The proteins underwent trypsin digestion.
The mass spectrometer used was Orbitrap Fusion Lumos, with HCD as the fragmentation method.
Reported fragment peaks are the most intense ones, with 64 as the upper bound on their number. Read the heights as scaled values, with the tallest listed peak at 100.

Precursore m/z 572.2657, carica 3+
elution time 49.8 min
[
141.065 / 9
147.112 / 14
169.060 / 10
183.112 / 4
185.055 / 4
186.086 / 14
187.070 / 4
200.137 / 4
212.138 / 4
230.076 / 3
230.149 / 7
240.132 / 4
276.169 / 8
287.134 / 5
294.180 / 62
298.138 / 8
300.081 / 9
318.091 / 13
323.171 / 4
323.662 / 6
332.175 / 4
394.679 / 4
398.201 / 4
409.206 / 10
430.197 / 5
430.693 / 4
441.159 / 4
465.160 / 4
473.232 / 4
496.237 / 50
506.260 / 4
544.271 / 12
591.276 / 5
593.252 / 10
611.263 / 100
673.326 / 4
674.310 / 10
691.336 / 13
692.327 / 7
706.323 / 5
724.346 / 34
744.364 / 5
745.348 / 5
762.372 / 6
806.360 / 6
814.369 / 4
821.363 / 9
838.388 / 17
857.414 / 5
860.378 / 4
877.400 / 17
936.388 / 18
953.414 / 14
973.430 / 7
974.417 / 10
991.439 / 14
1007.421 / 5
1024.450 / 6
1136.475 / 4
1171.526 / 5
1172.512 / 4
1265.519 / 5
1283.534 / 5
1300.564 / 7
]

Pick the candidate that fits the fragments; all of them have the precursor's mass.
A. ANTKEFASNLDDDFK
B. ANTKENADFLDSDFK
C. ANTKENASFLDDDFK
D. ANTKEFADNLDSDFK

Choice D, ANTKEFADNLDSDFK. A count of matched b and y ions gives 12 for A, 12 for B, 8 for C and 18 for D.

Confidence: high, 99%
Peak annotations:
y1 147.112
y2 294.180
y3 409.206
y4 496.237
y5 611.263
y6 724.346
y7 838.388
y8 953.414
y9 1024.450
y10 1171.526
y11 1300.564
b2 186.086
b3 287.134
b5 544.271
b6 691.336
b7 762.372
b8 877.400
b9 991.439
y2-H2O 276.169
y5-H2O 593.252
y7-NH3 821.363
y8-NH3 936.388
y9-NH3 1007.421
y11-NH3 1283.534
y12-NH3++ 706.323
b2-NH3 169.060
b4-NH3 398.201
b6-H2O 673.326
b6-NH3 674.310
b7-H2O 744.364
b7-NH3 745.348
b8-NH3 860.378
b8-H2O++ 430.197
b8-NH3++ 430.693
b9-H2O 973.430
b9-NH3 974.417
internal AD 187.070
internal TK-H2O 212.138
internal DN 230.076
internal TK 230.149
internal DSD-H2O 300.081
internal DSD 318.091
internal DSDF 465.160
internal NTKE 473.232
internal TKEF 506.260